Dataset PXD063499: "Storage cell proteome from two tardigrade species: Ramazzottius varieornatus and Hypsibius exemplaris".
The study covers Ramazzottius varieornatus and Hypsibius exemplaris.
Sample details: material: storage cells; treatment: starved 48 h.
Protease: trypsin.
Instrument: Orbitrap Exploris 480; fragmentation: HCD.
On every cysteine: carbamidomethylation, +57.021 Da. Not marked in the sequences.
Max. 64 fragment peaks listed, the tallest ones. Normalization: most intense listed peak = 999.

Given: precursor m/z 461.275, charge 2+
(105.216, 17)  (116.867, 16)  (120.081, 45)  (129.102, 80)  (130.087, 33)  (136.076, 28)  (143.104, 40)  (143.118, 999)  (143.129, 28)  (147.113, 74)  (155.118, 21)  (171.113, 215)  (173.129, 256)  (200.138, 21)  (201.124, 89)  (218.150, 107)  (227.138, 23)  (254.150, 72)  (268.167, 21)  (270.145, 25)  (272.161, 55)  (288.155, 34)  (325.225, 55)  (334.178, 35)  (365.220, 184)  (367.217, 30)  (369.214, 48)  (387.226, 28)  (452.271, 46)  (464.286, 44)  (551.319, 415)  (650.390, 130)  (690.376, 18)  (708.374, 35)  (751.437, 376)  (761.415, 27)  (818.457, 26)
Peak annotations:
ion	m/z
y1 +K	147.11
y2 +A	218.15
y3 +F	365.22
y4 +V	464.29
y5 +S	551.32
y6 +V	650.39
y7 +T	751.44
b2 +GI	171.11
b3 +T	272.16
y1-H2O	129.10
y1-NH3	130.09
y2-H2O	200.14
y2-NH3	201.12
y7-H2O^2	367.22
b3-H2O	254.15
a2	143.12
p-H2O^2	452.27
TVS-H2O internal	270.15
TVS internal	288.16
SVF internal	334.18
TVSV internal	387.23
F immonium	120.08
Peptide call: GITVSVFAK - very high, 99%
Modifications: none
Monoisotopic mass: 920.5331 Da
Matched intensity: 83%
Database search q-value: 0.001
Protein match: Apolipoprotein B-100 (BV898_00099, A0A1W0XEP6)
Position in protein: 2965-2973
Taxon: Hypsibius exemplaris
Measured neutral mass: 920.535 Da
Residues whose order the peaks leave open: G1-I2